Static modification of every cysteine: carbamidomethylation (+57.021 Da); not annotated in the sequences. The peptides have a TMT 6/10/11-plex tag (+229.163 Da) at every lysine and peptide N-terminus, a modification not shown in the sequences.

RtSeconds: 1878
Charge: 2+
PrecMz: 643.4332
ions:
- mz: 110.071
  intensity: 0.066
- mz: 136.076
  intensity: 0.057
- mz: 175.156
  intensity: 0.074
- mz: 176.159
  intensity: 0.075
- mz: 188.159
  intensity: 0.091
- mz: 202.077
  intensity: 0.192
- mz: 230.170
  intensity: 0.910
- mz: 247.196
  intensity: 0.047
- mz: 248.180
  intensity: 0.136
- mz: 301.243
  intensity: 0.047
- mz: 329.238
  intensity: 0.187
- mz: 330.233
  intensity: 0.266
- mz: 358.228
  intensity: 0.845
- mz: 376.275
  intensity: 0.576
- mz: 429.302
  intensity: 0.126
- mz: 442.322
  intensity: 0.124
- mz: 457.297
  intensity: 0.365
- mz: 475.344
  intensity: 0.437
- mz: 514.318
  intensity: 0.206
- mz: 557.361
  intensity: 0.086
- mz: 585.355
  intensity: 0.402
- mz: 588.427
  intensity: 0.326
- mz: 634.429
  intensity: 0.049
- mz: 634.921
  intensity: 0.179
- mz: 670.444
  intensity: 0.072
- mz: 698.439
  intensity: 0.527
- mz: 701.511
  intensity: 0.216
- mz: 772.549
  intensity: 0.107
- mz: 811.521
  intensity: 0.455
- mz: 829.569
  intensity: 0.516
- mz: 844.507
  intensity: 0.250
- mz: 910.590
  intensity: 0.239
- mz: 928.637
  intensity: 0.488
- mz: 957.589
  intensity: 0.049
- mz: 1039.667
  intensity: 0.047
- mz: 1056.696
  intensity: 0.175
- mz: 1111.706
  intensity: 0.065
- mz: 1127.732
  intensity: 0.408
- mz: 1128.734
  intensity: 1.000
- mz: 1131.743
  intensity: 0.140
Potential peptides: {"QVGALIVK": "99%"}
Modified residues: only the fixed ones
Formula: C54[13C]8H110N12[15N]2O14
Precursor error: -1.3 ppm
Intensity explained: 70%
Bond coverage: 7 of 7
Measured neutral mass: 1284.852 Da
Residues the ladder does not order: none
Annotation:
230.170  whole tag
330.233  a1
358.228  b1
376.275  y1
429.302  a2
457.297  b2
475.344  y2
514.318  b3
557.361  a4
585.355  b4
588.427  y3
634.429  prec-H2O++
634.921  prec-NH3++
670.444  a5
698.439  b5
701.511  y4
772.549  y5
811.521  b6
829.569  y6
910.590  b7
928.637  y7

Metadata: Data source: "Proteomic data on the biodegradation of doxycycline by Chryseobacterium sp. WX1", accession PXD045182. This one is from Chryseobacterium sp. P567. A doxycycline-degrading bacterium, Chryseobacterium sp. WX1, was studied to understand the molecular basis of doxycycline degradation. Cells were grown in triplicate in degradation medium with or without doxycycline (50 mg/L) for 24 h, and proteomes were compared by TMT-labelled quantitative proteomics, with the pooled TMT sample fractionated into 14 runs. The sample: strain: WX1; material: cells; time: 24 h; medium: doxycycline degradation medium. Protein cleavage by trypsin. Spectra from Orbitrap Exploris 480, fragmentation method HCD.